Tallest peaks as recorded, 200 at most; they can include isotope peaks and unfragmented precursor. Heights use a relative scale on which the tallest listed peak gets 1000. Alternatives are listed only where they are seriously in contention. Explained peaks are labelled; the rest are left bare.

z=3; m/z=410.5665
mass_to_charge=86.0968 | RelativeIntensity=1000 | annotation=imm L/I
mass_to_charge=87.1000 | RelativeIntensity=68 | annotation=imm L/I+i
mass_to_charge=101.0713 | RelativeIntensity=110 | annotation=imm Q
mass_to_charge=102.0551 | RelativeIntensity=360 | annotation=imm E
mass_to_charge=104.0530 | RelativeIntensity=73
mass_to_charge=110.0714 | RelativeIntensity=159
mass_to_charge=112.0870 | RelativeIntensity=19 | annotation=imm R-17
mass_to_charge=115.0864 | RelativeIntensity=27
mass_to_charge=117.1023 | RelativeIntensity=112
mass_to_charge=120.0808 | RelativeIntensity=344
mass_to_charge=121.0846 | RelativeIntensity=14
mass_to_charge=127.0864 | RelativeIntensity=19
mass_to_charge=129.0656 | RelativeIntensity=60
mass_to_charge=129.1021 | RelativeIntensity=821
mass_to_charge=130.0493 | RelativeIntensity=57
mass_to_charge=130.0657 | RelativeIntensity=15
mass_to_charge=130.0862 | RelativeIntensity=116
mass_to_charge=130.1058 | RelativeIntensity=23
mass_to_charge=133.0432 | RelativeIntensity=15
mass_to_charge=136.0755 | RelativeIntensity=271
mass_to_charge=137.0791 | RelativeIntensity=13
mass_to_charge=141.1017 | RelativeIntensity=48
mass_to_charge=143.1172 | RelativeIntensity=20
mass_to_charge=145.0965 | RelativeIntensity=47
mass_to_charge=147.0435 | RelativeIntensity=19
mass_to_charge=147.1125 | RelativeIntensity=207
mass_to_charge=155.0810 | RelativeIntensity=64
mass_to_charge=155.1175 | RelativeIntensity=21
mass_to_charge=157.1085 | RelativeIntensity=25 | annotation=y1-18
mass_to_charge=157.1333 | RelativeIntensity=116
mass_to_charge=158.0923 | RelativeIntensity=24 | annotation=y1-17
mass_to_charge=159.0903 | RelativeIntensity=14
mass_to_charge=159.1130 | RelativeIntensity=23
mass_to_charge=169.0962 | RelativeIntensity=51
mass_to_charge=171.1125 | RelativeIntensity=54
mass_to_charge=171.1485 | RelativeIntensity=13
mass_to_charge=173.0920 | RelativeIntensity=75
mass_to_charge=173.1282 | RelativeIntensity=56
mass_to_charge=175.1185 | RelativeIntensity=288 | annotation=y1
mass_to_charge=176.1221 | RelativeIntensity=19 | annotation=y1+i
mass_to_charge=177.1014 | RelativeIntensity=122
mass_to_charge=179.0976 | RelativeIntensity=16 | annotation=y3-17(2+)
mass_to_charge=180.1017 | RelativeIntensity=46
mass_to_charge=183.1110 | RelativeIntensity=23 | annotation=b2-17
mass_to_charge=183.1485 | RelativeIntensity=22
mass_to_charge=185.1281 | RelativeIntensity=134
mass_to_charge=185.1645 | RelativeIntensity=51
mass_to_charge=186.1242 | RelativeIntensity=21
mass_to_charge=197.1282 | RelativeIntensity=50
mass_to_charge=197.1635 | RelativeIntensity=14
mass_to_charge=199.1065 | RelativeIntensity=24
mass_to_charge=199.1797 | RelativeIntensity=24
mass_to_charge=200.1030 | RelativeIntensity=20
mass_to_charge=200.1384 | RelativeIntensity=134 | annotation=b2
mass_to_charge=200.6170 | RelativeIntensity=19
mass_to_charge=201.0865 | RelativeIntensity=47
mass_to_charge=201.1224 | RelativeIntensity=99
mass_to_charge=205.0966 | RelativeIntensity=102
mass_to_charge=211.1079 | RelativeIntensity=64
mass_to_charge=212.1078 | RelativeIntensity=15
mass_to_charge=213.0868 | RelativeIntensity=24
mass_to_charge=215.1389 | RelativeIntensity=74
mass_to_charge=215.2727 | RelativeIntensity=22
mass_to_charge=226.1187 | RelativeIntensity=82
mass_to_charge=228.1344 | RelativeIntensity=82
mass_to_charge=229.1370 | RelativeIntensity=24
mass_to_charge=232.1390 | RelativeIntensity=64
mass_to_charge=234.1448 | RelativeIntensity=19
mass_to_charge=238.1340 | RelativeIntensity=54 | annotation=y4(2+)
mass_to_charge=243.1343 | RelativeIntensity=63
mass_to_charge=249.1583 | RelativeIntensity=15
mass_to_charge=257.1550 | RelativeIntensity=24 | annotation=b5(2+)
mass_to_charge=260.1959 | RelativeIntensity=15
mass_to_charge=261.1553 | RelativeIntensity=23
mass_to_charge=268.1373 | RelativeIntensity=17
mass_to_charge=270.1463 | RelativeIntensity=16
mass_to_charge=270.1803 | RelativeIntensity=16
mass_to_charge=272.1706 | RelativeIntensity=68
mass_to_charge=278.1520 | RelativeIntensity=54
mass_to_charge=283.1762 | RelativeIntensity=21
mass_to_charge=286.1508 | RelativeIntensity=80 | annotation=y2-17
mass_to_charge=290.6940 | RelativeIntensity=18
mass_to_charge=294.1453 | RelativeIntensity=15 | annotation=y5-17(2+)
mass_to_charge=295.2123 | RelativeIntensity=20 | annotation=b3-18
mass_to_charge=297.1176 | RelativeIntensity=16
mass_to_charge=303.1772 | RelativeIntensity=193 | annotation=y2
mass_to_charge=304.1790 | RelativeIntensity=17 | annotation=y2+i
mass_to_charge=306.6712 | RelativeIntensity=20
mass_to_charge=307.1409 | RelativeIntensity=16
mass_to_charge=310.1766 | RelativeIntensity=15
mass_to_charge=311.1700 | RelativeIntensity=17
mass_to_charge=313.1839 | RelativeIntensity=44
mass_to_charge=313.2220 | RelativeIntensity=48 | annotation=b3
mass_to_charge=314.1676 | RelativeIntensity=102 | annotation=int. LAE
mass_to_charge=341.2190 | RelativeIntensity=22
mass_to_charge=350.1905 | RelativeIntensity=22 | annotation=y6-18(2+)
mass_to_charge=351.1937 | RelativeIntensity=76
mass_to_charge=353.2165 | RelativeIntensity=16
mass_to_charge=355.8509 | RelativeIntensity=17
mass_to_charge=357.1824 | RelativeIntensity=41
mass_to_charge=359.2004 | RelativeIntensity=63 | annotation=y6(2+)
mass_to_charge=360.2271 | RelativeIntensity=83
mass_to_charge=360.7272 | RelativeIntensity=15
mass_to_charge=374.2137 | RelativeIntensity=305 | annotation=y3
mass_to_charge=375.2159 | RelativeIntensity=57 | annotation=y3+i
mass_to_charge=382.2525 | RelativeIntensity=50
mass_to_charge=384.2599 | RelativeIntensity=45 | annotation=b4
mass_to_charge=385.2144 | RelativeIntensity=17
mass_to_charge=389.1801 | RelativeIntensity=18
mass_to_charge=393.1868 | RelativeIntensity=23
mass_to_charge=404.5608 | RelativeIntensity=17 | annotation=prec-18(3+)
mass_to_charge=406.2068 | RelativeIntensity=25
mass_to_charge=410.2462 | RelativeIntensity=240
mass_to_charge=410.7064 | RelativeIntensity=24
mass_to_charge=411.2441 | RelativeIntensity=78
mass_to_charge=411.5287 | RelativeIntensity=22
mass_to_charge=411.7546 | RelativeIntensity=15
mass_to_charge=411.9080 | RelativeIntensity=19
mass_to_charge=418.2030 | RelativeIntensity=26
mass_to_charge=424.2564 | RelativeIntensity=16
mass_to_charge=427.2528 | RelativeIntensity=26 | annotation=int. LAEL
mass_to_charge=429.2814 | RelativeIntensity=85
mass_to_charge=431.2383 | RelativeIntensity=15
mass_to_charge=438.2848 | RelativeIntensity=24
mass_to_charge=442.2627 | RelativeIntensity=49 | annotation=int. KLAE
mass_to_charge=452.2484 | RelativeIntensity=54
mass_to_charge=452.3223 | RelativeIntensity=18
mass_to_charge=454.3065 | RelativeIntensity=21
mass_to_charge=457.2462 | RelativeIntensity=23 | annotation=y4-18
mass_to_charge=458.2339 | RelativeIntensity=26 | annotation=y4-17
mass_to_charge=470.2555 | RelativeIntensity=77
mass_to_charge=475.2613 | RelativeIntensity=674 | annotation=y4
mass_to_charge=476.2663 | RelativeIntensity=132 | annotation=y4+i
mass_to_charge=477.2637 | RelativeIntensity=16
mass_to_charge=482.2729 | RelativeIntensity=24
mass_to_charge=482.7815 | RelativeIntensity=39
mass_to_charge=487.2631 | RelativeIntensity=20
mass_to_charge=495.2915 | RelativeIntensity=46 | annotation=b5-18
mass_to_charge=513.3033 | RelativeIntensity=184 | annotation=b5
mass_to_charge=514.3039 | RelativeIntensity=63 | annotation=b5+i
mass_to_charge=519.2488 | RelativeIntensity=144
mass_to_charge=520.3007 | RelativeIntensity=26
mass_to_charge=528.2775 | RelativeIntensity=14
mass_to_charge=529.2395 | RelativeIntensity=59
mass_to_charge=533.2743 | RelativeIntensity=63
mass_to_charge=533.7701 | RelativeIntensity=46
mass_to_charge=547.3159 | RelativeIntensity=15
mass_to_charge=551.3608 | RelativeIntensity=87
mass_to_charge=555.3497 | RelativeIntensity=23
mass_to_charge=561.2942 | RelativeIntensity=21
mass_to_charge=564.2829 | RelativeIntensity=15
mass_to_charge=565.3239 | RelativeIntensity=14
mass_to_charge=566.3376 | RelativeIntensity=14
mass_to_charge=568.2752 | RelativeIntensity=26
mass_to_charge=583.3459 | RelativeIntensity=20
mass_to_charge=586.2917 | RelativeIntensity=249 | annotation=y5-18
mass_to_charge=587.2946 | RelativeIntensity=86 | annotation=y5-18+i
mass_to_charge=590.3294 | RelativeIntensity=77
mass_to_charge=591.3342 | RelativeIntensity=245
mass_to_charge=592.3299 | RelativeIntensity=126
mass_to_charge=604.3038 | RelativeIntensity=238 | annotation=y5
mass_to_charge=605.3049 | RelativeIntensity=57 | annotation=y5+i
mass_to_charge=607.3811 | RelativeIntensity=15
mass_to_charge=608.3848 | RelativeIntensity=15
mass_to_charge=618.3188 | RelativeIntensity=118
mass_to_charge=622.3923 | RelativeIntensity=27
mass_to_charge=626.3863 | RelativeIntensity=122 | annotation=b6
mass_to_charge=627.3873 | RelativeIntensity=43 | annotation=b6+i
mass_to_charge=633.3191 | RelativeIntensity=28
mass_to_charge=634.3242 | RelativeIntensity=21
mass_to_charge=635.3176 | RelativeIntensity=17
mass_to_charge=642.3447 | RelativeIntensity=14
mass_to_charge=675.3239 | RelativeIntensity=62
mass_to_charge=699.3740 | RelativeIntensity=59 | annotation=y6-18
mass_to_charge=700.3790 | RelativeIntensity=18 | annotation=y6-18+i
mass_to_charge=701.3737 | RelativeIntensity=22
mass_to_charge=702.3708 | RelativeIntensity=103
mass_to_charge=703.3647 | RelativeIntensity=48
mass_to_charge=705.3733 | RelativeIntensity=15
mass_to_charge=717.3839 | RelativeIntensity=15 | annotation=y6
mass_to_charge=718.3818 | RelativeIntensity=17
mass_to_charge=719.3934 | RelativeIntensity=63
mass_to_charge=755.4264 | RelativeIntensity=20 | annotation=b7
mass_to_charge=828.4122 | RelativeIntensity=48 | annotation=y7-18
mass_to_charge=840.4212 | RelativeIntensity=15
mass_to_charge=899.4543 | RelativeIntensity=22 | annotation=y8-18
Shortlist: {"AKLAELETAQR": "99%"}
PTMs: none; Molecular formula: C52H92N16O18; Monoisotopic mass: 1228.6776 Da; Precursor mass error: +0.1 ppm; Bonds covered: 9 of 10; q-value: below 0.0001

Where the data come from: Taxonomy: Nasonia vitripennis. The digesting enzyme was trypsin. Acquired on Q Exactive HF.